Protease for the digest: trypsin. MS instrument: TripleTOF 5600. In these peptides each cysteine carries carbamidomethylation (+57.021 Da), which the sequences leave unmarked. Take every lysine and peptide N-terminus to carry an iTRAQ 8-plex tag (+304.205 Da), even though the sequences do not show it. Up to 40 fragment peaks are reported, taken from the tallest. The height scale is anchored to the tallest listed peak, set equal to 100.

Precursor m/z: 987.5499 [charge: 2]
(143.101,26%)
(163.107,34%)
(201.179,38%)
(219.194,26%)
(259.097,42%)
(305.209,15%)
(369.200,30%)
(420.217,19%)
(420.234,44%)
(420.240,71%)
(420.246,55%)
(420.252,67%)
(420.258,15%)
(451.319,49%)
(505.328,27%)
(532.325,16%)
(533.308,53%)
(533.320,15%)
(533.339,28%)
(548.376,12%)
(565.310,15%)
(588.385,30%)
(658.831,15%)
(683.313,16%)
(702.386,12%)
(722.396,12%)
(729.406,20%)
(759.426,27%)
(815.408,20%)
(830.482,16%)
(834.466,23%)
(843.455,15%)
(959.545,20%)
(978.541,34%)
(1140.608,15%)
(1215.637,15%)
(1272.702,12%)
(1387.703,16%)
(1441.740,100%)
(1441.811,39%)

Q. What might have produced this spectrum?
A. {"DLPGFFYAGNHK": "99%"}

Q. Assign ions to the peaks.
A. 420.240 (b1); 451.319 (y1); 505.328 (a2); 533.320 (b2); 588.385 (y2); 830.482 (y5); 834.466 (b5); 978.541 (precursor-H2O^2+); 1140.608 (y7); 1215.637 (b8); 1441.740 (y10)

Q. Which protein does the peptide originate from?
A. Protoporphyrinogen oxidase (Ahy_B06g084835, A0A444YSV7), residues 473 to 484 (not unique: other genes encoding it, 1).

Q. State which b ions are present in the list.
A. b1, b2, b5 and b8.

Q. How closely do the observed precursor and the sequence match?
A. The calculated m/z is 987.5383, so the error is +11.7 ppm.

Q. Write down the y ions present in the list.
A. y1, y2, y5, y7 and y10.